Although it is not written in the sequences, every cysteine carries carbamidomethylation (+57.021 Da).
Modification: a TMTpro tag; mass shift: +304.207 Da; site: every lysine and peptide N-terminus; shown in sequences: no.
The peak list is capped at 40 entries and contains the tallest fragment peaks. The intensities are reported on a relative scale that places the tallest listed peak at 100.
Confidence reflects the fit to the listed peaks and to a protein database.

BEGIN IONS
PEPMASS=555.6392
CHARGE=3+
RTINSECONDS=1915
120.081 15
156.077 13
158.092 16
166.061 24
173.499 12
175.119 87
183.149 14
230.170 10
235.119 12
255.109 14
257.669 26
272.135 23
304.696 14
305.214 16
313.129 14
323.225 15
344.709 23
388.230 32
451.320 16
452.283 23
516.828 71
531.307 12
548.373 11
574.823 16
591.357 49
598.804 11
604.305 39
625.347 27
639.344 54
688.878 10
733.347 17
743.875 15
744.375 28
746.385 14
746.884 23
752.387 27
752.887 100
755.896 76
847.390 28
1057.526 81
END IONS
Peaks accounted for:
175.12	y1
388.23	y3
604.31	y5
733.35	y6
847.39	y7
1057.53	y9
452.28	b1
304.70	b2++
531.31	b6++
574.82	b7++
639.34	b8++
688.88	b9++
158.09	y1-NH3
272.14	y2-NH3
598.80	y10-NH3++
591.36	b2-NH3
344.71	b3-NH3++
120.08	immonium F
305.21	tag ion
Candidate: FRPLNESEVNR
Probability: 99%
PTMs: only the fixed ones
Molecular formula: C66[13C]7H118N20[15N]2O22
Mass error: -0.5 ppm
Share of listed intensity explained: 50%
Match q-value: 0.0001
Protein match: Kinesin-1 heavy chain (Kif5b, Q2PQA9)
Organism: Rattus norvegicus

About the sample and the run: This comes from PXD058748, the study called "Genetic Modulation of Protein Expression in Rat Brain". Source species: Rattus norvegicus. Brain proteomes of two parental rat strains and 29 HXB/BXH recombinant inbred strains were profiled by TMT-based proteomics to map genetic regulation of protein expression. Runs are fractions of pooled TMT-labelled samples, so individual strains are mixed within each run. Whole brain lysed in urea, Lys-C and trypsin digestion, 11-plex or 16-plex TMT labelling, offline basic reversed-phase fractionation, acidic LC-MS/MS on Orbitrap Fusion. The sample: material: whole brain. Digestion protease: trypsin. Spectra were recorded on Orbitrap Fusion using HCD fragmentation.